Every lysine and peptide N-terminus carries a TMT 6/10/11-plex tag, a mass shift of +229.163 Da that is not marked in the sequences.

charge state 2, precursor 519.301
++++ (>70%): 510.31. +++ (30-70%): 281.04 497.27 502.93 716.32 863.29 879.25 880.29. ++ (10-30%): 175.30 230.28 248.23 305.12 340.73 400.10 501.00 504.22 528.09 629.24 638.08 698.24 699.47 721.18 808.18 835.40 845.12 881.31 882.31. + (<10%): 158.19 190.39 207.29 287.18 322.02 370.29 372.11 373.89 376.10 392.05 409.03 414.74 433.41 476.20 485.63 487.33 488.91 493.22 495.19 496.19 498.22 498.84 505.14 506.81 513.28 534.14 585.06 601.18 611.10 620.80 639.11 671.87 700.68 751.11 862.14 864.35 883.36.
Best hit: GIQTSFR - 0.99
Monoisotopic mass: 1036.5868 Da | Bonds covered: 6 of 6 | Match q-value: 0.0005 | From protein: Probable ATP-dependent RNA helicase DDX5 (DDX5, P17844) | Protein's organism: Homo sapiens | Observed mass: 1036.587 Da
Annotation:
- 322.02: y2
- 409.03: y3
- 638.08: y5
- 376.10: y6 2+
- 287.18: b1
- 400.10: b2
- 528.09: b3
- 629.24: b4
- 716.32: b5
- 863.29: b6
- 305.12: y2-NH3
- 392.05: y3-NH3
- 493.22: y4-NH3
- 698.24: b5-H2O
- 372.11: a2
- 835.40: a6
- 639.11: y5 13C
- 864.35: b6 13C

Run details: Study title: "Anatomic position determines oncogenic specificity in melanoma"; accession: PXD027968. The sample analysed here came from Homo sapiens. Recorded for this sample: strain: WM3918; material: melanoma cells; genotype: CRKL overexpression; extract: anti-V5 immunoprecipitation; multiplexed groups: V5-tagged CRKL bait (6 replicates) and untagged CRKL control (5 replicates). Digestion: trypsin. Spectra from Orbitrap Fusion Lumos, fragmentation method CID. Fragment masses are of low resolution, good to about 0.5 m/z.